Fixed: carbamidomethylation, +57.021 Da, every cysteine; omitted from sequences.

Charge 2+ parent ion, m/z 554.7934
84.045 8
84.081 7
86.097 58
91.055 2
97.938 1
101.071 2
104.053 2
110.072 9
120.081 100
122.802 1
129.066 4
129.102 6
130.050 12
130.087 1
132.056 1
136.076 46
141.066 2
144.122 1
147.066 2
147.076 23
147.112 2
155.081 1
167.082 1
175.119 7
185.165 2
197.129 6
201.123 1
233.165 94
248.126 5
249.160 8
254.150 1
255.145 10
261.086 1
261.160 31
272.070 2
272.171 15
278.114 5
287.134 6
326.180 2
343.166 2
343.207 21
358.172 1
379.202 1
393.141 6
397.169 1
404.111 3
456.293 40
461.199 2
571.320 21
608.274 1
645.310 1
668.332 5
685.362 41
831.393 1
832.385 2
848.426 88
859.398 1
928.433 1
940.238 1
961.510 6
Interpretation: FLYNDIAPR
Assignment confidence: confident, 99%
Formula: C52H77N13O14
Calculated mass: 1107.5713 Da
Intensity explained: 81%
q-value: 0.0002
Observed mass: 1107.572 Da
Stretches of unproven order: none
Peak annotations: 120.08 immonium F | 233.17 a2 | 848.43 y7 | 86.10 immonium L/I | 136.08 immonium Y | 685.36 y6 | 456.29 y4 | 261.16 b2 | 343.21 y3 | 571.32 y5 | 272.17 y2 | 255.15 y2-17 | 175.12 y1 | 961.51 y8 | 393.14 int YND | 278.11 int YN | 668.33 y6-17 | 326.18 y3-17 | 831.39 y7-17

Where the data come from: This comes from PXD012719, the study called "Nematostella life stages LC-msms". Sample species: Nematostella vectensis. The enzyme used for digestion was trypsin. Recorded on Q Exactive. The software merged each recognised isotope cluster into one peak at charge 1.